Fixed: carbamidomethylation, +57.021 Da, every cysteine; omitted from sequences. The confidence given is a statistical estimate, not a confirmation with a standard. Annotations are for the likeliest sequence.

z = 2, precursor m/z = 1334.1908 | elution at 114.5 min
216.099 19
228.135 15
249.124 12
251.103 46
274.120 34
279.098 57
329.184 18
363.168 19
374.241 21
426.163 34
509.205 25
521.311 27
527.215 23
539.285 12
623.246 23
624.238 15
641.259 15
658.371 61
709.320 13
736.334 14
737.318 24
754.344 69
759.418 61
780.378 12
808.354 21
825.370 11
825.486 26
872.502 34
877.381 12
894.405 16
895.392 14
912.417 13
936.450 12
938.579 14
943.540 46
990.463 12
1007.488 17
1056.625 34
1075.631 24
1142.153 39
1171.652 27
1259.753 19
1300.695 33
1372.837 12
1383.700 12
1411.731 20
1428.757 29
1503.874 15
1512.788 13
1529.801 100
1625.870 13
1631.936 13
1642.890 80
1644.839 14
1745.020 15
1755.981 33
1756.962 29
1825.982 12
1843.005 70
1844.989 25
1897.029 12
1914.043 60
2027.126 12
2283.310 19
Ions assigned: 374.241 y3 +NLK; 521.311 y4 +F; 658.371 y5 +H; 759.418 y6 +T; 872.502 y7 +L; 943.540 y8 +A; 1056.625 y9 +I; 1171.652 y10 +D; 1300.695 y11 +E; 1428.757 y12 +Q; 1529.801 y13 +T; 1642.890 y14 +L; 1755.981 y15 +L; 1843.005 y16 +S; 1914.043 y17 +A; 2027.126 y18 +L; 279.098 b2 +DY; 426.163 b3 +F; 527.215 b4 +T; 641.259 b5 +N; 754.344 b6 +L; 912.417 b8 +AS; 1411.731 y12-NH3; 1512.788 y13-NH3; 1625.870 y14-NH3; 1825.982 y16-NH3; 1897.029 y17-NH3; 509.205 b4-H2O; 623.246 b5-H2O; 624.238 b5-NH3; 736.334 b6-H2O; 737.318 b6-NH3; 808.354 b7-NH3; 894.405 b8-H2O; 895.392 b8-NH3; 1007.488 b9-H2O; 251.103 a2; 216.099 int TN; 228.135 int NL; 249.124 int FT; 329.184 int TNL; 363.168 int FTN
Putative peptide: DYFTNLASLLTQEDIALTHFNLK - 99%
Modifications: none; Formula: C122H187N29O38; Calculated monoisotopic mass: 2666.3592 Da; Share of listed intensity explained: 77%; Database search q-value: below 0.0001

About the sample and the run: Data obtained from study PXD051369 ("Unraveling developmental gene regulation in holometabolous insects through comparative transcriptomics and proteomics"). Organism of origin: Bombyx mori. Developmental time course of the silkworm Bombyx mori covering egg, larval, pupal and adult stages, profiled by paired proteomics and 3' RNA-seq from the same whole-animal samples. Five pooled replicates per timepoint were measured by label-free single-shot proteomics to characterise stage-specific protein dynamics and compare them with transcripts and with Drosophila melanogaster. The sample: material: whole animal; time: pupa, day 3 post-pupation; stage: pupa. Peptides were produced with trypsin as the protease. Precursors were fragmented using HCD; instrument: Orbitrap Exploris 480.